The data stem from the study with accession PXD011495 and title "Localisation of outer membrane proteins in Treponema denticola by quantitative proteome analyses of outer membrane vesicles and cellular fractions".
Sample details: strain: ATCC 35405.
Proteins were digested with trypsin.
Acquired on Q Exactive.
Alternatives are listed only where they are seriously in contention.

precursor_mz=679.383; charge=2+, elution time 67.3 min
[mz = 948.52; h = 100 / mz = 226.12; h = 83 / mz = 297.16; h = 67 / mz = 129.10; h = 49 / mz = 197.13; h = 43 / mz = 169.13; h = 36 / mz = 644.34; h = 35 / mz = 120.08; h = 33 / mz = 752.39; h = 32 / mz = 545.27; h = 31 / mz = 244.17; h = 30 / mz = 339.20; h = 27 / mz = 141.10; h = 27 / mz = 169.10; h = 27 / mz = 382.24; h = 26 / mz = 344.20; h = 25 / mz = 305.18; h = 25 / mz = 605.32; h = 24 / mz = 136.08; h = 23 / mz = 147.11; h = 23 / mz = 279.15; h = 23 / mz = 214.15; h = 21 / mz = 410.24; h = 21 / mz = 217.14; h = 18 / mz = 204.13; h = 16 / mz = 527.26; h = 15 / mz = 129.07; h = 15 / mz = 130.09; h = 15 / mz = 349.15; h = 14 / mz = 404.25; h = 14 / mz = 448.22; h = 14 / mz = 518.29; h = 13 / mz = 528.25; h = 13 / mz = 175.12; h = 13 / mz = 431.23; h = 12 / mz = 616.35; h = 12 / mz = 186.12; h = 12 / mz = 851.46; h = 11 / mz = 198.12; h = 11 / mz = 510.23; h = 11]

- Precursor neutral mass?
  It is 1356.751 Da, since (m/z − 1.00728) × 2 gives that value.

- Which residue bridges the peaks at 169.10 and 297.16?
  A residue mass of 128.06, that of glutamine (Q), matches the observed gap of 128.06.

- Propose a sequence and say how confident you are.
    APQIPVFSNVTGK	fairly high

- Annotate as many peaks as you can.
  147.11 y_1 +K; 204.13 y_2 +G; 305.18 y_3 +T; 404.25 y_4 +V; 518.29 y_5 +N; 605.32 y_6 +S; 752.39 y_7 +F; 851.46 y_8 +V; 948.52 y_9 +P; 169.10 b_2 +AP; 297.16 b_3 +Q; 410.24 b_4 +I; 129.10 y_1-18; 130.09 y_1-17; 186.12 y_2-18; 279.15 b_3-18; 141.10 a_2; 382.24 a_4; 169.13 internal PV-28; 197.13 internal PV; 198.12 internal PQ-28; 226.12 internal PQ; 339.20 internal PQI; 344.20 internal PVF; 349.15 internal FSN; 431.23 internal PVFS; 448.22 internal VFSN; 545.27 internal PVFSN; 644.34 internal PVFSNV; 120.08 imm F

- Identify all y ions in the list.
  y1, y2, y3, y4, y5, y6, y7, y8 and y9.

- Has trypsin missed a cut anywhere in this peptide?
  Zero missed sites.

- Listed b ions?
  b2, b3 and b4.